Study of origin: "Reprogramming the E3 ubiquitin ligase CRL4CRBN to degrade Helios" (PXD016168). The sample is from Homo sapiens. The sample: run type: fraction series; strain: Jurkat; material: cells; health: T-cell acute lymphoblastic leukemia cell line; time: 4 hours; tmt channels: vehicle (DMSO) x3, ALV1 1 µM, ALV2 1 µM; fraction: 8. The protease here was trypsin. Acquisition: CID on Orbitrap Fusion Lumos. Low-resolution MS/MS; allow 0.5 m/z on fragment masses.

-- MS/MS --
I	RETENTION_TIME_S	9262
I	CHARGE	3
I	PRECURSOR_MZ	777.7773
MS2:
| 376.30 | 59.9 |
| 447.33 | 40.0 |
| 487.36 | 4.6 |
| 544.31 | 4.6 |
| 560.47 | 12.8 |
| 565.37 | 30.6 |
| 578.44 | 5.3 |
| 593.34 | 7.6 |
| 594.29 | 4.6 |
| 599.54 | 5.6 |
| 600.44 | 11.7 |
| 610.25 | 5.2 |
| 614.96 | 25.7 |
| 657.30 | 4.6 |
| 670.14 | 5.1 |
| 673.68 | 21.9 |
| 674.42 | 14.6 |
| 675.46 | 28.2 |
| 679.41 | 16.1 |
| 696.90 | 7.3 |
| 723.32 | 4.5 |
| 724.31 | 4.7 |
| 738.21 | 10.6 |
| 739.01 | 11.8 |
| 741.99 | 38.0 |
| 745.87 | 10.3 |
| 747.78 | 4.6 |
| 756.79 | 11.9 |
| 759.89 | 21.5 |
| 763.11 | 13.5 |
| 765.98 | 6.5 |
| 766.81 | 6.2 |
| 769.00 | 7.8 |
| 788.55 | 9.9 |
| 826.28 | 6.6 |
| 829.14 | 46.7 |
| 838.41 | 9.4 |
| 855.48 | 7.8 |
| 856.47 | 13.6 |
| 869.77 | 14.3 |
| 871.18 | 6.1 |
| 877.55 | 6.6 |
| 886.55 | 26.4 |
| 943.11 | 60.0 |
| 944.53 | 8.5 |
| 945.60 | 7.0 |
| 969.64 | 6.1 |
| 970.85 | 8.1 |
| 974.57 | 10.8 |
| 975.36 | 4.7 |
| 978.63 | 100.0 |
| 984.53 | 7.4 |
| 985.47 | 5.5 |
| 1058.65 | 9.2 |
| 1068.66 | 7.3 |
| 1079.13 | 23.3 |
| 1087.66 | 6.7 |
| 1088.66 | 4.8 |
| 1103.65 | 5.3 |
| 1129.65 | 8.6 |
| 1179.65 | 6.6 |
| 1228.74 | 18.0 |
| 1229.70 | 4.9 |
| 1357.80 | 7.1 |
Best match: (tmt)-VSALTQTQAVEGEIDLAK(tmt)
Est. probability: 0.99
Also possible: n/a
Mods: a TMT 6/10/11-plex tag on the N-terminus and a TMT 6/10/11-plex tag on K18
Theoretical neutral mass: 2330.3099 Da
Explained intensity: 59%
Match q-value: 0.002
Species: Homo sapiens
Specificity: one end was not made by the enzyme
Order not shown by the fragments: V1-A3, T5-Q8, G12-E13
Labelled peaks:
y1 376.30
y2 447.33
b3 487.36
y3 560.47
b9++ 565.37
b4 600.44
b10++ 614.96
y4 675.46
b11++ 679.41
y5 788.55
b14++ 829.14
b15-H2O++ 877.55
b15++ 886.55
b16++ 943.11
b17-H2O++ 969.64
y7 974.57
b17++ 978.63
b8 1058.65
y8 1103.65
b9 1129.65
b10 1228.74
b10 isotope 1229.70
b11 1357.80